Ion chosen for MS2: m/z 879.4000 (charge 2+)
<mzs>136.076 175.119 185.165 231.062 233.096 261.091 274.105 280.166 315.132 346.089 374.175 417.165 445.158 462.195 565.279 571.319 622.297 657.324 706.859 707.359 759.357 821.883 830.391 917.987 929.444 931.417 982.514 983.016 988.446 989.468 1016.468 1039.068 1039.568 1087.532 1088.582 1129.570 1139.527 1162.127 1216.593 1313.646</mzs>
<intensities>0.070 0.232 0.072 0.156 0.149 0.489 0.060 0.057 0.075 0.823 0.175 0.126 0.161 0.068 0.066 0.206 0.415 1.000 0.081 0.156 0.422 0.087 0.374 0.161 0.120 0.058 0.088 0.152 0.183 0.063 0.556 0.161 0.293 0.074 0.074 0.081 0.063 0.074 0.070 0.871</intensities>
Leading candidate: DDDVPSLWAHGFQDR
Estimated probability: 0.99
Not ruled out: n/a
PTMs: none; Molecular formula: C77H108N22O26; Theoretical neutral mass: 1756.7805 Da; Mass error: +2.8 ppm; Protein match: Beta-crystallin B3 (CRYBB3, P26998); Position in protein: 133-147; Organism: Homo sapiens; Precursor neutral mass: 1756.785 Da
Labelled peaks: 175.119 [y1]; 565.279 [y4]; 622.297 [y5]; 759.357 [y6]; 830.391 [y7]; 1016.468 [y8]; 1129.570 [y9]; 1216.593 [y10]; 1313.646 [y11]; 657.324 [y11++]; 706.859 [y12++]; 821.883 [y14++]; 231.062 [b2]; 346.089 [b3]; 445.158 [b4]; 417.165 [a4]

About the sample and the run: The biological material was derived from Homo sapiens. The peptide ions were fragmented by HCD.